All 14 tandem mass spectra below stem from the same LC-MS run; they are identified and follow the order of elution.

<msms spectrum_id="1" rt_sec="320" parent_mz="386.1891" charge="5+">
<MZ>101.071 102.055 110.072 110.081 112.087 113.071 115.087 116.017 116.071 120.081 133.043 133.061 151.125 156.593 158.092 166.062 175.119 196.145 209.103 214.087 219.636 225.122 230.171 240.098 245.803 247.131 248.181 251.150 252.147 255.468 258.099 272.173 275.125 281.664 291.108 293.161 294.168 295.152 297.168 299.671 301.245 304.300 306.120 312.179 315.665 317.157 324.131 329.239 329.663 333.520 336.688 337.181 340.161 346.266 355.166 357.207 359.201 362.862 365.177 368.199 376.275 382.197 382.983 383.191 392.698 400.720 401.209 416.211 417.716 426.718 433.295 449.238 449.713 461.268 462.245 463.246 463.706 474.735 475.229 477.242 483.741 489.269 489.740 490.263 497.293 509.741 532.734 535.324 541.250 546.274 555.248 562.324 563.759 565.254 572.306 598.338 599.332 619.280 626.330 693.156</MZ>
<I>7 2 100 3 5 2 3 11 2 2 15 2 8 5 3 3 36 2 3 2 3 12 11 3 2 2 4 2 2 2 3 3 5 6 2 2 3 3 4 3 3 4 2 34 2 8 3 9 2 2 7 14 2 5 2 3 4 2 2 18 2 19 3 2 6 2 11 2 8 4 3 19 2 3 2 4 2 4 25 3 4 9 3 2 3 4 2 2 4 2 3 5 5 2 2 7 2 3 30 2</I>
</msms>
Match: [+229.1629]-VC[+57.0215]HHADC[+57.0215]QQLHHR (confident)
Precursor mass error: +2.0 ppm
Bonds covered: 12 of 12
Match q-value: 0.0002
Interpreted peaks: {"immonium Q": 101.071, "immonium H": 110.072, "immonium R-NH3": 112.087, "immonium C(cam)": 133.043, "y2++": 156.593, "y1-NH3+": 158.092, "y1+": 175.119, "HA internal": 209.103, "y3++": 225.122, "intact tag": 230.171, "HH-CO internal": 247.131, "LH internal": 251.150, "HH internal": 275.125, "y4++": 281.664, "y2-H2O+": 294.168, "y2-NH3+": 295.152, "a1+": 301.245, "y2+": 312.179, "b6+++": 317.157, "HAD internal": 324.131, "b1+": 329.239, "y5-NH3++": 337.181, "b4++": 382.197, "y6-NH3++": 401.209, "b5++": 417.716, "y3+": 449.238, "b6++": 475.229, "b2+": 489.269, "y7++": 489.740, "b7++": 555.248, "y4+": 562.324, "a3+": 598.338, "b8++": 619.280, "b3+": 626.330}

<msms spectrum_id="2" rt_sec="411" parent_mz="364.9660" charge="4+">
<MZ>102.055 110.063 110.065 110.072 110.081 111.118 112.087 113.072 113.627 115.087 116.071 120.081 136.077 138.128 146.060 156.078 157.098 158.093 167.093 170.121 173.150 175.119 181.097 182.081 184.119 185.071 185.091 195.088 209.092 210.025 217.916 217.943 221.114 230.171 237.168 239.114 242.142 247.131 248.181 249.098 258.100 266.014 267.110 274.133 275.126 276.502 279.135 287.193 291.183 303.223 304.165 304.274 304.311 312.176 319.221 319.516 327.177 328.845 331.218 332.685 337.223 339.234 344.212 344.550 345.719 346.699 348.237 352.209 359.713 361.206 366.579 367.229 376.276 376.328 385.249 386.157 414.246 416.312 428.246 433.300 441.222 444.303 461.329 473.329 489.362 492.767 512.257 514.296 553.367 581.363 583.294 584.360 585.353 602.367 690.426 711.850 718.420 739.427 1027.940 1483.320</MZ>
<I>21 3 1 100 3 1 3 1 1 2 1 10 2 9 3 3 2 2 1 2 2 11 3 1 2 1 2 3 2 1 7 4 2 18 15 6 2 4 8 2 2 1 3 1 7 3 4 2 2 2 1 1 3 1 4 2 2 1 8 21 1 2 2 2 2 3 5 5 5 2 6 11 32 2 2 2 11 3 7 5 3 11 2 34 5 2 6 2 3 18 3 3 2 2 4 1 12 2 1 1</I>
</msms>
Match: [+229.1629]-TIHHHEPK[+229.1629] (confident)
Precursor mass error: -0.2 ppm
Bonds covered: 7 of 7
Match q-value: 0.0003
Interpreted peaks: {"immonium E": 102.055, "immonium H": 110.072, "intact tag": 230.171, "y2++": 237.168, "HE-CO internal": 239.114, "HH-CO internal": 247.131, "HE-H2O internal": 249.098, "HE internal": 267.110, "HH internal": 275.126, "b3++": 291.183, "a1+": 303.223, "b6+++": 328.845, "b1+": 331.218, "b4++": 359.713, "y1+": 376.276, "a2+": 416.312, "b5++": 428.246, "b2+": 444.303, "y2+": 473.329, "b6++": 492.767, "a3+": 553.367, "b3+": 581.363, "y3-H2O+": 584.360, "y3-NH3+": 585.353, "y3+": 602.367, "a4+": 690.426, "b4+": 718.420, "y4+": 739.427}

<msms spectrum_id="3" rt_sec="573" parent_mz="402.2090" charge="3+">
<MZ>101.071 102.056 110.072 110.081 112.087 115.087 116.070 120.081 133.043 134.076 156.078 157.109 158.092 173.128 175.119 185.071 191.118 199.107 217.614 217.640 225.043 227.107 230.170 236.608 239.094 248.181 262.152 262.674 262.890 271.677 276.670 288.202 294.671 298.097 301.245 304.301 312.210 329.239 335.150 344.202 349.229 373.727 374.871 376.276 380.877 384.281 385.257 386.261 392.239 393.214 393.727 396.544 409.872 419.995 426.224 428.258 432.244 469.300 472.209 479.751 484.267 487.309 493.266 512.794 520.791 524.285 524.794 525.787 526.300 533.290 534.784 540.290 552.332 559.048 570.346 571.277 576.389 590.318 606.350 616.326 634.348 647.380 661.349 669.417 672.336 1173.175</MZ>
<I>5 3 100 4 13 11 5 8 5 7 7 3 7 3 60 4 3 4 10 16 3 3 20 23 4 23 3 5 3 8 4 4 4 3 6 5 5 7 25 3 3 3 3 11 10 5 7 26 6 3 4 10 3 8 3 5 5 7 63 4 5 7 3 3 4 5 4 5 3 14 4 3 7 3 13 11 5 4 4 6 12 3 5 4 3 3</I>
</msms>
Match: [+229.1629]-VGM[+15.9949]TVHC[+57.0215]R (confident)
Precursor mass error: -0.3 ppm
Bonds covered: 6 of 7
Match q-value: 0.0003
Interpreted peaks: {"immonium H": 110.072, "immonium R-NH3": 112.087, "immonium C(cam)": 133.043, "y1-H2O+": 157.109, "y1-NH3+": 158.092, "y1+": 175.119, "intact tag": 230.170, "y3++": 236.608, "HC[+57.0215] internal": 298.097, "a1+": 301.245, "b1+": 329.239, "y2+": 335.150, "p-CH4SO+++": 380.877, "b2+": 386.261, "b3-CH4SO+": 469.300, "y3+": 472.209, "b4-CH4SO+": 570.346, "y4+": 571.277, "a4+": 606.350, "b4+": 634.348, "b5-CH4SO+": 669.417}

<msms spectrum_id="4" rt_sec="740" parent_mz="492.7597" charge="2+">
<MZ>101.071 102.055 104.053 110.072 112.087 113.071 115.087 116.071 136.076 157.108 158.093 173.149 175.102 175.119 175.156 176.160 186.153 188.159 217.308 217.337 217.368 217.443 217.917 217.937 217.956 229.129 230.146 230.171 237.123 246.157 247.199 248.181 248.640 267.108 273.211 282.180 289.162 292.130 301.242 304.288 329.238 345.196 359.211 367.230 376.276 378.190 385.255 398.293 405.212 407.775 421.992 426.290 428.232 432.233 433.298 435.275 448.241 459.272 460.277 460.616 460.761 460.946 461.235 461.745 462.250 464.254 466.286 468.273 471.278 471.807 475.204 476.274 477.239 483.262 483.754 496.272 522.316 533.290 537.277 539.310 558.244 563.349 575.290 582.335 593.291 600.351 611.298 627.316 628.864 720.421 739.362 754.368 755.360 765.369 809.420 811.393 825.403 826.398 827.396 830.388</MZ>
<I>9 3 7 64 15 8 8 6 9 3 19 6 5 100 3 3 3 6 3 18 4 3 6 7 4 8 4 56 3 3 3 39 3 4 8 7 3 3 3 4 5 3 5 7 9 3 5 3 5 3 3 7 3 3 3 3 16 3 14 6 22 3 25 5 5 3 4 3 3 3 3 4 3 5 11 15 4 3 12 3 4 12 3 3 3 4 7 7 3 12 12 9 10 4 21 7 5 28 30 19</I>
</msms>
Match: [+229.1629]-M[+15.9949]AYAGAR (probable)
Precursor mass error: -1.3 ppm
Bonds covered: 4 of 6
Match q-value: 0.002
Interpreted peaks: {"immonium M": 104.053, "immonium R-NH3": 112.087, "immonium Y": 136.076, "y1-H2O+": 157.108, "y1-NH3+": 158.093, "y1+": 175.119, "y2-NH3+": 229.129, "intact tag": 230.171, "y2+": 246.157, "YAG internal": 292.130, "b2+": 448.241, "p-CH4SO++": 460.761, "p-H2O++": 483.754, "y5+": 537.277, "b3-H2O+": 593.291, "b3+": 611.298, "b5+": 739.362}

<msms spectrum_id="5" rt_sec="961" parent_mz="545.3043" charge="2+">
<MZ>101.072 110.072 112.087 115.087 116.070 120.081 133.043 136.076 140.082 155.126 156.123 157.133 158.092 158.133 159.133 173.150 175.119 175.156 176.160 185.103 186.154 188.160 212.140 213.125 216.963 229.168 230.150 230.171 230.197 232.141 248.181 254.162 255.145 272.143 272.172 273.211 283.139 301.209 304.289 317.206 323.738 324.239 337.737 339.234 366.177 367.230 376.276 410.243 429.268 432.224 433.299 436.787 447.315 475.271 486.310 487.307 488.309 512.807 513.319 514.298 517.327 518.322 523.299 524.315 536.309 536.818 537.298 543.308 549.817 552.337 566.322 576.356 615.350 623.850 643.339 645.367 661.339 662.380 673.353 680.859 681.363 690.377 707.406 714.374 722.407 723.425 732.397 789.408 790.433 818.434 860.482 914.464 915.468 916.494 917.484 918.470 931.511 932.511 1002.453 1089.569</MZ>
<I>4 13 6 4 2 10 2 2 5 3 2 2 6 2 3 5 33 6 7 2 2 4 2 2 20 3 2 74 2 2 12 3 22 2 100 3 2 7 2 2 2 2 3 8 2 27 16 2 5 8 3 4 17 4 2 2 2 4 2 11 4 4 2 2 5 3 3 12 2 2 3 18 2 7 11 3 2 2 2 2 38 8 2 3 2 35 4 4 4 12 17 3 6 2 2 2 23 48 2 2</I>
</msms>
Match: [+229.1629]-AQNFQPR (confident)
Precursor mass error: +1.0 ppm
Bonds covered: 6 of 6
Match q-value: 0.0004
Interpreted peaks: {"immonium Q": 101.072, "immonium R-NH3": 112.087, "immonium F": 120.081, "y1-NH3+": 158.092, "y1+": 175.119, "intact tag": 230.171, "y2-H2O+": 254.162, "y2-NH3+": 255.145, "y2+": 272.172, "a1+": 273.211, "b1+": 301.209, "b2+": 429.268, "b3+": 543.308, "y5+": 661.339, "a4+": 662.380, "b4-NH3+": 673.353, "b4+": 690.377, "y6+": 789.408, "b5+": 818.434}

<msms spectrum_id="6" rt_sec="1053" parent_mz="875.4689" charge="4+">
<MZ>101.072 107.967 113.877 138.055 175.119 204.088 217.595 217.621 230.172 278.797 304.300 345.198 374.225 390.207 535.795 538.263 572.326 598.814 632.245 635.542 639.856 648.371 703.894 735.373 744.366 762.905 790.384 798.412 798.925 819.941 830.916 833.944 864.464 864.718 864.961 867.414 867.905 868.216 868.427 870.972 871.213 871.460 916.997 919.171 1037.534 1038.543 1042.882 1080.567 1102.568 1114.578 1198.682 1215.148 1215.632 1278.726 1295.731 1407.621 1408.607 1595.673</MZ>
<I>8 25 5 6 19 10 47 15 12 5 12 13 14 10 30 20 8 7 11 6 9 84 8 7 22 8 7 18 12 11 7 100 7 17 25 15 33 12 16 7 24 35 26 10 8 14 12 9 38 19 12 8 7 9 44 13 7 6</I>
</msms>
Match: [+229.1629]-GSPTPSGTRPTAGQAAPPSQQPPK[+229.1629]PQEQSR (probable)
Precursor mass error: +2.4 ppm
Bonds covered: 13 of 29
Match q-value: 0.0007
Interpreted peaks: {"immonium Q": 101.072, "y1+": 175.119, "intact tag": 230.172, "b2+": 374.225, "y3+": 390.207, "b9++": 535.795, "PPSQQ internal": 538.263, "b4+": 572.326, "y9-NH3++": 639.856, "y9++": 648.371, "y6+": 744.366, "b14++": 762.905, "y12++": 819.941, "b16++": 833.944, "p-H2O++++": 870.972, "p-NH3++++": 871.213, "p-NH3++++ 13C": 871.460, "y14++": 916.997, "b24+++": 919.171, "b20++": 1038.543, "y18++": 1080.567, "b21++": 1102.568, "y8+": 1198.682, "y21++": 1215.148, "y9+": 1295.731}

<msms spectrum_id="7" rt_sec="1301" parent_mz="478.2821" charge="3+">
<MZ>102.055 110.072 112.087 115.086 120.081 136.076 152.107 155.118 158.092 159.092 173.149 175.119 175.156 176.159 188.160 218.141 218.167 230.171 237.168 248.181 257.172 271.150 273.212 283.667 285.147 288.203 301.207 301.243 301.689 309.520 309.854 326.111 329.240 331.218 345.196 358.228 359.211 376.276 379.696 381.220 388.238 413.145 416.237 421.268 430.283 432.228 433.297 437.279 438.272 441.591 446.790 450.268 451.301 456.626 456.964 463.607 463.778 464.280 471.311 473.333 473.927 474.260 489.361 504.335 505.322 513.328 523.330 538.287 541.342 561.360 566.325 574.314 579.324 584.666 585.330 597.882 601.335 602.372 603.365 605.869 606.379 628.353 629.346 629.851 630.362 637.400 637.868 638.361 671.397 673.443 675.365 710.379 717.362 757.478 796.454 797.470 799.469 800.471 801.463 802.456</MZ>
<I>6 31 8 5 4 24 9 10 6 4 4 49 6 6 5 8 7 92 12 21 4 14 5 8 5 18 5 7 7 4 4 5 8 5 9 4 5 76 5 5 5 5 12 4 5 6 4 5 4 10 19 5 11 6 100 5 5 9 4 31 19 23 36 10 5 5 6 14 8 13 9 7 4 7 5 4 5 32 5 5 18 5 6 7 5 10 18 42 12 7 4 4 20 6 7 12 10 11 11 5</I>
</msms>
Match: [+229.1629]-ASWTRPEK[+229.1629] (probable)
Precursor mass error: +0.3 ppm
Bonds covered: 7 of 7
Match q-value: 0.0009
Interpreted peaks: {"immonium E": 102.055, "immonium R-NH3": 112.087, "immonium W": 159.092, "intact tag": 230.171, "a1+": 273.212, "b1+": 301.207, "y3++": 301.689, "y1+": 376.276, "b2+": 388.238, "b5++": 416.237, "y2+": 505.322, "b3+": 574.314, "y3+": 602.372, "b4+": 675.365}

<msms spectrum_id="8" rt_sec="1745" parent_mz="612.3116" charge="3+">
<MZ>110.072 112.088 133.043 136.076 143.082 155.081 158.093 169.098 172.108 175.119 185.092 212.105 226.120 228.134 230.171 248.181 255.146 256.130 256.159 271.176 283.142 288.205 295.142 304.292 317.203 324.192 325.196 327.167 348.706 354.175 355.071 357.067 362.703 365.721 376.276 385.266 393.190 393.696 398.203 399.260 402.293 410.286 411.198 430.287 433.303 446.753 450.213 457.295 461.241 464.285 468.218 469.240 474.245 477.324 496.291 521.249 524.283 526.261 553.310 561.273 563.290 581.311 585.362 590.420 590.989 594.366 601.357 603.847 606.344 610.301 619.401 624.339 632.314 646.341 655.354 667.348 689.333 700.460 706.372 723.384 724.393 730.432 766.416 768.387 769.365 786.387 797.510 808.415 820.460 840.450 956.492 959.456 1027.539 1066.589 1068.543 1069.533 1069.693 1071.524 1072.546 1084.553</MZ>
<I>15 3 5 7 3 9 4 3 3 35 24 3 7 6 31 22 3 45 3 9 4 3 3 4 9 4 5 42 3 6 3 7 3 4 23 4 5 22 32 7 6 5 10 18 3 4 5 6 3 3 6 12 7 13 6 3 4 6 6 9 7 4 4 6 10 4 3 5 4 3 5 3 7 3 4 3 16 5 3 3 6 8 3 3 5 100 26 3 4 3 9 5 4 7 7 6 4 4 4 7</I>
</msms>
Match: [+42.0106]-AAAAAAGPGAGAGIPGASGGGGAR (confident)
Precursor mass error: +2.6 ppm
Bonds covered: 14 of 23
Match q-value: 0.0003
Interpreted peaks: {"immonium R-NH3": 112.088, "AA internal": 143.082, "GP internal": 155.081, "y1-NH3+": 158.093, "y1+": 175.119, "b2+": 185.092, "GPG internal": 212.105, "AGP internal": 226.120, "a3+": 228.134, "b3+": 256.130, "AGPG internal": 283.142, "b4+": 327.167, "PGAGA internal": 354.175, "y10++": 393.696, "b5+": 398.203, "PGAGAG internal": 411.198, "b6+": 469.240, "y6+": 474.245, "b7+": 526.261, "y7+": 561.273, "y8+": 632.314, "y9+": 689.333, "y10-NH3+": 769.365, "y10+": 786.387, "y12+": 956.492, "y14+": 1084.553}

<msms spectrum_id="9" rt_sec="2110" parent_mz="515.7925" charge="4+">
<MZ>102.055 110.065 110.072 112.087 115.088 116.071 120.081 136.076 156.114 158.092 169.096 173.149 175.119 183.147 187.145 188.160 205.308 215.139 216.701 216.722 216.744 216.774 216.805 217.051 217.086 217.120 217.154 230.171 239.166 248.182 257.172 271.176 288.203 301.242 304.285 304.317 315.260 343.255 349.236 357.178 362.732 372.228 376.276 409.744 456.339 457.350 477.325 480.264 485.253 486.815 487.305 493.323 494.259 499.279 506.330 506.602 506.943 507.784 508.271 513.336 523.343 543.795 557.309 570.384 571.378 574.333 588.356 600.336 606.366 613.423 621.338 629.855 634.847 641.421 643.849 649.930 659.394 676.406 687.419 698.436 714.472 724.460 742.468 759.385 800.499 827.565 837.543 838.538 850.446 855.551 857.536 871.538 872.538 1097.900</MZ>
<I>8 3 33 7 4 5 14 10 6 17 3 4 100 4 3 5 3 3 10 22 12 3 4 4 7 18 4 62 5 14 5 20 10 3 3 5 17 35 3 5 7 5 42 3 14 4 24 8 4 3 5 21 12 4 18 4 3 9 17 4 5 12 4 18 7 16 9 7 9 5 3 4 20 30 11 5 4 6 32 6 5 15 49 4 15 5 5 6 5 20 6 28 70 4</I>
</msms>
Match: [+229.1629]-AYGIESHVLSPAETK[+229.1629] (confident)
Precursor mass error: +2.6 ppm
Bonds covered: 8 of 14
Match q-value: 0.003
Interpreted peaks: {"immonium E": 102.055, "immonium H": 110.072, "immonium Y": 136.076, "intact tag": 230.171, "y2++": 239.166, "y1+": 376.276, "y2+": 477.325, "b7-H2O++": 485.253, "b7++": 494.259, "b8++": 543.795, "y3-H2O+": 588.356, "b9++": 600.336, "y3+": 606.366, "b10-H2O++": 634.847, "b10++": 643.849, "y4-H2O+": 659.394, "b6+": 850.446}

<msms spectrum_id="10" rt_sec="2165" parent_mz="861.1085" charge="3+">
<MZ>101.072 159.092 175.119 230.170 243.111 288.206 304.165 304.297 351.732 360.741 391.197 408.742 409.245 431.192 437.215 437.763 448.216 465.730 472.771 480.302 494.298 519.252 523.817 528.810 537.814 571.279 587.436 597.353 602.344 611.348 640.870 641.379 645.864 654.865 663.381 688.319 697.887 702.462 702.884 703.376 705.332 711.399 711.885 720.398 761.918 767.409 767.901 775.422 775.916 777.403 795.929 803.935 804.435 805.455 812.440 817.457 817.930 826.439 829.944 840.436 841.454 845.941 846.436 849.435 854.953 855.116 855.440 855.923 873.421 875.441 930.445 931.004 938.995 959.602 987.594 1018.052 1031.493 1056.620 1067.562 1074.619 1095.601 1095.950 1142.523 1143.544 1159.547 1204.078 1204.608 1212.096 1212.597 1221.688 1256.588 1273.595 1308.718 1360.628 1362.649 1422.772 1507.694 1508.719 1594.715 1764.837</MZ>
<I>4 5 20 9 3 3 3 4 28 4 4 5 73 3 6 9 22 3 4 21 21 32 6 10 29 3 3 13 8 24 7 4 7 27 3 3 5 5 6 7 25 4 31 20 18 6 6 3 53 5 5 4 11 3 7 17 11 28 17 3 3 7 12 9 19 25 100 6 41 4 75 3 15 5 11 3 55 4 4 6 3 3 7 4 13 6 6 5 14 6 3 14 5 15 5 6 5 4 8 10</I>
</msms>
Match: [+229.1629]-K[+229.1629]DDGISFSNQTGPAWAGSER (confident)
Precursor mass error: +2.4 ppm
Bonds covered: 17 of 19
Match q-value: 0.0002
Interpreted peaks: {"immonium Q": 101.072, "immonium W": 159.092, "y1+": 175.119, "intact tag": 230.170, "NQ internal": 243.111, "y2+": 304.165, "b2++": 351.732, "y3+": 391.197, "b3++": 409.245, "y4-NH3+": 431.192, "y8++": 437.215, "y4+": 448.216, "y9++": 465.730, "b5++": 494.298, "y5+": 519.252, "b6-H2O++": 528.810, "b6++": 537.814, "y11-H2O++": 571.279, "b1+": 587.436, "b7-H2O++": 602.344, "b7++": 611.348, "b8-H2O++": 645.864, "b8++": 654.865, "b2+": 702.462, "b9-H2O++": 702.884, "b9-NH3++": 703.376, "y6+": 705.332, "b9++": 711.885, "b10-NH3++": 767.409, "b10++": 775.916, "b11-NH3++": 817.930, "b11++": 826.439, "b12-H2O++": 845.941, "b12-NH3++": 846.436, "b12++": 854.953, "p-NH3+++": 855.440, "y8+": 873.421, "y9+": 930.445, "b14++": 938.995, "b5+": 987.594, "y10+": 1031.493, "b6-H2O+": 1056.620, "b16++": 1067.562, "b6+": 1074.619, "y11-NH3+": 1142.523, "y11+": 1159.547, "b7+": 1221.688, "y12+": 1273.595, "b8+": 1308.718, "y13+": 1360.628, "b9+": 1422.772, "y14+": 1507.694, "y15+": 1594.715, "y17+": 1764.837}

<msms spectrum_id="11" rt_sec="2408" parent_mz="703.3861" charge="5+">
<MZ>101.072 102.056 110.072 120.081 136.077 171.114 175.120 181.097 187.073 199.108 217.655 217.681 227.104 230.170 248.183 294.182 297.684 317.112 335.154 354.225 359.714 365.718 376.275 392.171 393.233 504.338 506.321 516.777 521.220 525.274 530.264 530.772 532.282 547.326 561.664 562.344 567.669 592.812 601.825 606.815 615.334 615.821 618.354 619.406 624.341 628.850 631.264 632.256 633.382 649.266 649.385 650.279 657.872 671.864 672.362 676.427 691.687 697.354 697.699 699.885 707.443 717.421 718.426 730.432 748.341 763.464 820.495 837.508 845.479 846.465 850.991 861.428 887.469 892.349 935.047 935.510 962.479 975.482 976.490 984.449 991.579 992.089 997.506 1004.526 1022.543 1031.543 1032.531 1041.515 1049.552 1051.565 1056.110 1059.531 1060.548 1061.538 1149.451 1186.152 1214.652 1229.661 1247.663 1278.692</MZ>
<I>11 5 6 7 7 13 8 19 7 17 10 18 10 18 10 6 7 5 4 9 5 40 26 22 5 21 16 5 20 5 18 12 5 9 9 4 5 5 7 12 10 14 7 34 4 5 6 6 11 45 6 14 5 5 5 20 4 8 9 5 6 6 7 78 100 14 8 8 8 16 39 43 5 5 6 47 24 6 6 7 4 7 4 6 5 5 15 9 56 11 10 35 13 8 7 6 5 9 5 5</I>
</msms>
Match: [+229.1629]-LGHGLLSGEYSK[+229.1629]PALESGDGEQVPEQK[+229.1629] (confident)
Precursor mass error: +4.9 ppm
Bonds covered: 14 of 26
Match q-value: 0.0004
Interpreted peaks: {"immonium Q": 101.072, "immonium E": 102.056, "immonium H": 110.072, "immonium Y": 136.077, "intact tag": 230.170, "b4++": 297.684, "SGDG internal": 317.112, "b5++": 354.225, "y4++": 365.718, "y1+": 376.275, "y2+": 504.338, "b9++": 547.326, "b12+++": 567.669, "b10++": 628.850, "y3+": 633.382, "b11++": 672.362, "b5+": 707.443, "y4+": 730.432, "b12++": 850.991, "b14++": 935.047, "b15++": 991.579, "b15++ 13C": 992.089, "b16++": 1056.110, "b21++": 1278.692}

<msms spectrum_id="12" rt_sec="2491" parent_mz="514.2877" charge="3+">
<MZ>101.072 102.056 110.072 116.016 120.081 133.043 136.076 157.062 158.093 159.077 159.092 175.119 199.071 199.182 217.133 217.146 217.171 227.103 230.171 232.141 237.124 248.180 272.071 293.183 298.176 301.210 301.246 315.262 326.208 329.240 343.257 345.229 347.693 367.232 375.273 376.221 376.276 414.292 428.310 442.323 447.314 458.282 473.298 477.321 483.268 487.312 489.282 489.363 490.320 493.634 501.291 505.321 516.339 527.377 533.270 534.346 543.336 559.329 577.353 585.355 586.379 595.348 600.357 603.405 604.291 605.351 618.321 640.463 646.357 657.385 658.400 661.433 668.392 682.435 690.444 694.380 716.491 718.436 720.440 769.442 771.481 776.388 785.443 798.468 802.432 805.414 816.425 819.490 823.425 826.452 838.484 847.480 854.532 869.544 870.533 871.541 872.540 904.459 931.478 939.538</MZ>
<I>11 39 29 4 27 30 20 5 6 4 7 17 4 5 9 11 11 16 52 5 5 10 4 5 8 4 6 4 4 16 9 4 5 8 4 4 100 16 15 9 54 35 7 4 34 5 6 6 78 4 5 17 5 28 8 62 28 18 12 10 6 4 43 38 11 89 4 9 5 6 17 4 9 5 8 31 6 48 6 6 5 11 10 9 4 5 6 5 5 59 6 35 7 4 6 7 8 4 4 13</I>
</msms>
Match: [+229.1629]-VEFLEC[+57.0215]SAK[+229.1629] (confident)
Precursor mass error: +2.6 ppm
Bonds covered: 8 of 8
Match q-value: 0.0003
Interpreted peaks: {"immonium E": 102.056, "immonium F": 120.081, "immonium C(cam)": 133.043, "intact tag": 230.171, "a1+": 301.246, "b1+": 329.240, "y4++": 347.693, "y1+": 376.276, "y2+": 447.314, "b2+": 458.282, "y3-H2O+": 516.339, "y3+": 534.346, "a3+": 577.353, "b3+": 605.351, "a4+": 690.444, "y4+": 694.380, "b4+": 718.436, "y5-H2O+": 805.414, "a5+": 819.490, "y5+": 823.425, "b5+": 847.480}

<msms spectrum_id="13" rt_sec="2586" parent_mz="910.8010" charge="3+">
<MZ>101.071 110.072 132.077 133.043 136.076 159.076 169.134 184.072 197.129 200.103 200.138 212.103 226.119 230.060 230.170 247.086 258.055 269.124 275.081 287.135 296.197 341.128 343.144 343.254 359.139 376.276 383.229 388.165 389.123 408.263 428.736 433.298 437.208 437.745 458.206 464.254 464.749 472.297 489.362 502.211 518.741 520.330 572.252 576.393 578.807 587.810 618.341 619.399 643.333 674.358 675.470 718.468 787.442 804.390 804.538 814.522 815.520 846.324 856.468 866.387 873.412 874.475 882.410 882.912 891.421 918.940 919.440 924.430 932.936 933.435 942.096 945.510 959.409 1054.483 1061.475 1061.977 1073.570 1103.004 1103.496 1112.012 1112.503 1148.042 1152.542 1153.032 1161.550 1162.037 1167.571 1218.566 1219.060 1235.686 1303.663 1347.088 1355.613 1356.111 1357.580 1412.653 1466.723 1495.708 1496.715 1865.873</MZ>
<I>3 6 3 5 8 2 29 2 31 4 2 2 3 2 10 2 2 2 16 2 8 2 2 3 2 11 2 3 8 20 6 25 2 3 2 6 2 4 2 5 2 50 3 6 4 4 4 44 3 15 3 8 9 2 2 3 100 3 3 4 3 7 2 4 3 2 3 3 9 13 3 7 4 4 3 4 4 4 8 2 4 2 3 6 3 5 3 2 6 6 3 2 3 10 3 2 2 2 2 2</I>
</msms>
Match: [+229.1629]-NGSC[+57.0215]GVSYIAQEPGNYEVSIK[+229.1629] (probable)
Precursor mass error: +2.8 ppm
Bonds covered: 8 of 20
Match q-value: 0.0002
Interpreted peaks: {"immonium Q": 101.071, "immonium C(cam)": 133.043, "immonium Y": 136.076, "intact tag": 230.170, "y1+": 376.276, "b2-H2O+": 383.229, "y2+": 489.362, "y3+": 576.393, "y9++": 618.341, "y10-NH3++": 674.358, "b6+": 804.390, "b7-H2O+": 873.412, "b7+": 891.421, "b8+": 1054.483, "b9+": 1167.571, "y9+": 1235.686, "b12+": 1495.708, "b12+ 13C": 1496.715}

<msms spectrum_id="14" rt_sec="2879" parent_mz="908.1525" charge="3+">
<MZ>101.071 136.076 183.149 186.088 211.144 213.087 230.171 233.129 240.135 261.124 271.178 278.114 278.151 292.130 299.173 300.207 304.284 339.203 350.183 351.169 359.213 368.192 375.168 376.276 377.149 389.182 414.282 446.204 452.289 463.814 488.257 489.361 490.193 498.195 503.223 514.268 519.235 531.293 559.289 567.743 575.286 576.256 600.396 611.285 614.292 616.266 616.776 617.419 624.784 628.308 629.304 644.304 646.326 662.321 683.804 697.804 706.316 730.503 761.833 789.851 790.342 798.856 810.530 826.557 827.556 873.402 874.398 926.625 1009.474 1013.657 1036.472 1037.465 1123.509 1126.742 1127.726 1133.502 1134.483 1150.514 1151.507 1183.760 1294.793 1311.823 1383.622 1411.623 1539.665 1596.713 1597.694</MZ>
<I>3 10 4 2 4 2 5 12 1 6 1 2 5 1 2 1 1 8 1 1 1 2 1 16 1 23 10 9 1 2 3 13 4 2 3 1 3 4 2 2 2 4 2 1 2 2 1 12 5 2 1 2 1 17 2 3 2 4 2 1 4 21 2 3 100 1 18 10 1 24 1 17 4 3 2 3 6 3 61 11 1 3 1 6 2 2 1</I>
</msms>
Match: [+229.1629]-EESSPDYNPYQGISVPLQLK[+229.1629] (confident)
Precursor mass error: +3.3 ppm
Bonds covered: 17 of 19
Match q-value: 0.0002
Interpreted peaks: {"immonium Q": 101.071, "immonium Y": 136.076, "PL-CO internal": 183.149, "QG internal": 186.088, "PL internal": 211.144, "PD internal": 213.087, "intact tag": 230.171, "PY-CO internal": 233.129, "PY internal": 261.124, "YN internal": 278.114, "YQ internal": 292.130, "QGI internal": 299.173, "PLQ internal": 339.203, "b1+": 359.213, "YNP internal": 375.168, "y1+": 376.276, "PYQ internal": 389.182, "y5++": 414.282, "PYQG internal": 446.204, "PLQL internal": 452.289, "y6++": 463.814, "b2+": 488.257, "y2+": 489.361, "PDYN internal": 490.193, "NPYQ internal": 503.223, "PYQGI internal": 559.289, "b3+": 575.286, "y3-NH3+": 600.396, "y3+": 617.419, "b4-H2O+": 644.304, "b4+": 662.321, "y4+": 730.503, "y5-NH3+": 810.530, "y5+": 827.556, "b6+": 874.398, "y6+": 926.625, "a7+": 1009.474, "y7+": 1013.657, "b7+": 1037.465, "a8+": 1123.509, "y8+": 1126.742, "b8-H2O+": 1133.502, "b8-NH3+": 1134.483, "b8+": 1151.507, "y9+": 1183.760, "y10-NH3+": 1294.793, "y10+": 1311.823, "a10+": 1383.622, "b10+": 1411.623, "b12+": 1596.713}

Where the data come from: The specimen is from Rattus norvegicus. Sample details: material: adenohypophysis; multiplexed conditions: negative control and GnRH (gonadorelin) treated. The proteins underwent trypsin digestion. Instrument: Q Exactive HF, HCD.